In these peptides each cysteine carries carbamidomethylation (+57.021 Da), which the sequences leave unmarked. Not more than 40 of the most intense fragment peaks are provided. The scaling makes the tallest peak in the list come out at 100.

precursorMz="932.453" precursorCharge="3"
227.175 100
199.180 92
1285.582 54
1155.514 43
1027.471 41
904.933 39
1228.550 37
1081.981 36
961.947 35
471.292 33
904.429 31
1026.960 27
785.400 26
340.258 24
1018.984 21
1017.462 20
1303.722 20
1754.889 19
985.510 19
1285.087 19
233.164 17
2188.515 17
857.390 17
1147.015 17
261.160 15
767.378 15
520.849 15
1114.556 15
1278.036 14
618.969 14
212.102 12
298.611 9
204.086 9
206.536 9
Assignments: 199.180: a2; 212.102: internal PN; 227.175: b2; 233.164: internal IF-CO; 261.160: internal IF; 340.258: b3; 471.292: y4; 785.400: y7; 904.429: y16++; 904.933: y16++ isotope; 961.947: y17++; 985.510: y9; 1017.462: y18-H2O++; 1081.981: y19-NH3++; 1114.556: y10; 1228.550: y21++; 1285.087: y22++; 1285.582: y22++ isotope
Candidate: IIIFEQEN(deam)FQGHSHELSGPCPNLK
How sure: 85%
Next best: none of these (prob. 15%)
Chemical formula: C124H187N33O39S
Monoisotopic mass: 2794.3385 Da
Intensity explained: 67%
Bond coverage: 8 of 23
Protein's organism: Mus musculus
Precursor neutral mass: 2794.337 Da
Order taken from the database: F4-E7, F9-H14, L16-S17, G18-C20, P21-K24

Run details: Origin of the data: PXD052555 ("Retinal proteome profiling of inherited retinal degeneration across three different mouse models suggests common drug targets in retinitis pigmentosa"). The sample was taken from Mus musculus. Conditions of this sample: material: retina; genotype: Pde6b rd10 homozygous; health: retinitis pigmentosa model; time: postnatal day 38; setting: dark rearing to postnatal day 28, then cyclic light rearing for 9 days; sex: female. The enzyme used for digestion was trypsin. MS2 spectra: HCD, acquired on Q Exactive.